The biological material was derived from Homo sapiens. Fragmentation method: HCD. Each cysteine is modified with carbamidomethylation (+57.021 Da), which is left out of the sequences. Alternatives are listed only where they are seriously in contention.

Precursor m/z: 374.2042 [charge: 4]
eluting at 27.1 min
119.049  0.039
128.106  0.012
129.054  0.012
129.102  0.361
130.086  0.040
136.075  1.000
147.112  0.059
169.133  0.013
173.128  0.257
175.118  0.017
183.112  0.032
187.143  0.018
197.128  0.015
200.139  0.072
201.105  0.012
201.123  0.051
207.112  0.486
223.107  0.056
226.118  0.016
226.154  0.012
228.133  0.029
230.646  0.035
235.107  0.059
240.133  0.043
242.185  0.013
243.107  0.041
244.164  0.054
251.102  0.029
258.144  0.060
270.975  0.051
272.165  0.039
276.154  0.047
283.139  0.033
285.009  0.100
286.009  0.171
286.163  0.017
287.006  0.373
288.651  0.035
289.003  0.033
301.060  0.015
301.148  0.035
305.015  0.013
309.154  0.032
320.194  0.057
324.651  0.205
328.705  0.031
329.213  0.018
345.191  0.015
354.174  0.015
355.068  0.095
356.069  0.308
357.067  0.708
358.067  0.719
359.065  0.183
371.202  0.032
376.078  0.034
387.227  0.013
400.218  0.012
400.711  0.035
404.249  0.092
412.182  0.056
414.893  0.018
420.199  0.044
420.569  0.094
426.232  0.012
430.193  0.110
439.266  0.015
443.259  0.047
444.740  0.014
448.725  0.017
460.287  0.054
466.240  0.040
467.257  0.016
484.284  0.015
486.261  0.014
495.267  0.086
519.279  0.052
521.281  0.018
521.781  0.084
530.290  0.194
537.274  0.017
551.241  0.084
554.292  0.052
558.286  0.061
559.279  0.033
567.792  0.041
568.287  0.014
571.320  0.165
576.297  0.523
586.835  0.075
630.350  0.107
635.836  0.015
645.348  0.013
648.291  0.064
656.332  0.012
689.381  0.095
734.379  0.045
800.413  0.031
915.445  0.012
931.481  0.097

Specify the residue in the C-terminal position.
Lysine, K.

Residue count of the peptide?
A total of 13 residues.

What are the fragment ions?
| m/z | ion |
|---|---|
| 147.11 | y1+ +K |
| 276.15 | y2+ +E |
| 404.25 | y3+ +K |
| 519.28 | y4+ +D |
| 576.30 | y5+ +G |
| 288.65 | y5++ |
| 689.38 | y6+ +I |
| 345.19 | y6++ |
| 931.48 | y8+ +NQ |
| 466.24 | y8++ |
| 530.29 | y9++ +K |
| 586.84 | y10++ +L |
| 630.35 | y11++ +S |
| 420.57 | y11+++ |
| 235.11 | b2+ +AY |
| 129.10 | y1-H2O+ |
| 130.09 | y1-NH3+ |
| 258.14 | y2-H2O+ |
| 387.23 | y3-NH3+ |
| 558.29 | y5-H2O+ |
| 800.41 | y7-NH3+ |
| 400.22 | y7-H2O++ |
| 400.71 | y7-NH3++ |
| 521.28 | y9-H2O++ |
| 521.78 | y9-NH3++ |
| 207.11 | a2+ |
| 301.15 | int. GDK |
| 371.20 | int. KNQ |
| 430.19 | int. GDKE |
| 443.26 | int. SLKN |
| 484.28 | int. LKNQ |
| 136.08 | immonium Y |

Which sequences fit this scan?
  AYSLKNQIGDKEK: 99%

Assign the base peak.
For m/z 136.075, the assignment is immonium Y: the immonium ion of tyrosine.

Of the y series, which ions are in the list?
y1, y2, y3, y4, y5, y6, y8, y9, y10 and y11.

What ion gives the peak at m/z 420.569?
m/z 420.569 is due to y11+++, that is, the last 11 residues (SLKNQIGDKEK), charge 3+.

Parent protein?
Endoplasmic reticulum chaperone BiP (HSPA5, P11021), residues 569 to 581.